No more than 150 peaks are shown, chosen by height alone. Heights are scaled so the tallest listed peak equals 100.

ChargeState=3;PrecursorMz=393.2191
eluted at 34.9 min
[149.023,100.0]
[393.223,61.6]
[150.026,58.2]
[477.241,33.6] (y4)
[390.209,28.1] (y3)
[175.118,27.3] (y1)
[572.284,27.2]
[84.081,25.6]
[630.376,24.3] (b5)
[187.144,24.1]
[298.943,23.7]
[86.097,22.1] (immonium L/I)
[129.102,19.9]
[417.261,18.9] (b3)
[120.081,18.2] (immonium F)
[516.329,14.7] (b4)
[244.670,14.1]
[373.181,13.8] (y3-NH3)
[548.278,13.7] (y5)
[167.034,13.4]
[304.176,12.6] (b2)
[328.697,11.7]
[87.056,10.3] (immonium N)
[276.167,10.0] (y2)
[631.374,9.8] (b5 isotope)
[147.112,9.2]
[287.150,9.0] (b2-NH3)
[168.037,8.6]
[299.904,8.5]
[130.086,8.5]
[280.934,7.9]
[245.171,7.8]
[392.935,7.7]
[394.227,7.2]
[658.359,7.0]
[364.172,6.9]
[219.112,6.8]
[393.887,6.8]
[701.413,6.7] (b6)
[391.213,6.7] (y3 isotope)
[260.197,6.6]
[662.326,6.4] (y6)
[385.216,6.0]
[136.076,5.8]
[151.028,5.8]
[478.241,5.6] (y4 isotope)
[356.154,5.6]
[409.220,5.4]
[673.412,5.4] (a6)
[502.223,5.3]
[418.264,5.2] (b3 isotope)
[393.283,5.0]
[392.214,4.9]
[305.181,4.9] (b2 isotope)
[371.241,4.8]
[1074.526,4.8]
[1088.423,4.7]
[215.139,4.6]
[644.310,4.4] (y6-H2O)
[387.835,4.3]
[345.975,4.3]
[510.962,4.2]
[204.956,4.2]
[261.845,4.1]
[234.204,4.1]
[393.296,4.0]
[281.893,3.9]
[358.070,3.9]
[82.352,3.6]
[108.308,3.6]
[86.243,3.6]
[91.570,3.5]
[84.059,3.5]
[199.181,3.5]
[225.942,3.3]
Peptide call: FRIVNASNTR
Match probability: 99%
Modified residues: none | Calculated mass: 1176.6364 Da | Precursor error: -0.7 ppm | Share of listed intensity explained: 34% | Backbone bonds with an ion: 8 of 9 | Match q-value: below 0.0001 | Taxon: Bacillus atrophaeus | Neutral mass: 1176.635 Da | Order not fixed by the main ion series: F1-R2

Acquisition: Species sampled: Bacillus atrophaeus ATCC 9372. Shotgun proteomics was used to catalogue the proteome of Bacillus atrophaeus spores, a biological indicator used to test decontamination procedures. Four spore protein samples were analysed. Recorded for this sample: strain: ATCC 9372; material: spores; extract: SDS-PAGE single band, trypsin digest. Digestion was done with trypsin. What were the spectra measured on? Q Exactive HF.